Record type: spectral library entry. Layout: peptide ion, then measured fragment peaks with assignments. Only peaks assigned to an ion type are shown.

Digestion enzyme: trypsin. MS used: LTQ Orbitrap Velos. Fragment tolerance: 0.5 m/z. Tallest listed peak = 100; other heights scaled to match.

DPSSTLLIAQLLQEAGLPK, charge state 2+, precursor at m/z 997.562
<pre>
[485.44,31] [y5+]
[601.38,45] [b6+]
[714.56,67] [b7+]
[742.72,41] [y7+]
[827.62,48] [b8+]
[855.64,72] [y8+]
[898.79,67] [b9+]
[1096.66,69] [y10+]
[1167.90,100] [y11+]
[1168.81,84] [y11+ 13C]
[1280.84,41] [y12+]
[1750.92,69] [b17+]
</pre>
Reliability: 0.98